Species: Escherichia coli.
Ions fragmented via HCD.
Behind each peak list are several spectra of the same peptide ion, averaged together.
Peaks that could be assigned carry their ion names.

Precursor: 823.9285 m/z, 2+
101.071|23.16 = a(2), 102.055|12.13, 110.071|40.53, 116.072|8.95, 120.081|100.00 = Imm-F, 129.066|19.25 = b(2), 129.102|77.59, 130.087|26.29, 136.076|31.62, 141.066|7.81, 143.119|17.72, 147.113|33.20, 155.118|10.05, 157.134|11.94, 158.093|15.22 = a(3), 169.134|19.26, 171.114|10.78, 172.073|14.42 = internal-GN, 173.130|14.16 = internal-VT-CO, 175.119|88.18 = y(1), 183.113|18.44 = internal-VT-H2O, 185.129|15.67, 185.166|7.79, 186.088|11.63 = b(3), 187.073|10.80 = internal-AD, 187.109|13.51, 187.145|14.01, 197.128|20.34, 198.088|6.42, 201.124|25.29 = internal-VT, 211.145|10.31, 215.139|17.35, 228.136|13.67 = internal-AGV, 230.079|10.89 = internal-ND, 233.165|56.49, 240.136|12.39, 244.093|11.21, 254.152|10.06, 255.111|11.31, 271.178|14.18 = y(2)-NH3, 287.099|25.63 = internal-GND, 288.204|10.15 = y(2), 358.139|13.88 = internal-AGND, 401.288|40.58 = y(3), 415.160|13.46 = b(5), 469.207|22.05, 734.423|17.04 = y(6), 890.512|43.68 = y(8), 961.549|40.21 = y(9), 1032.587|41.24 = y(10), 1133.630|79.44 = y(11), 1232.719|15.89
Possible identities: {"GAGNDVTAAGVFADLLR": "99%"}
PTMs: none
Theoretical neutral mass: 1645.8424 Da
Share of listed intensity explained: 56%
Source protein: Bifunctional aspartokinase/homoserine dehydrogenase 1 (thrA, P00561)
Residues: 796-812
Stretches of unproven order: G1-A2, N4-D5, G10-V11, F12-D14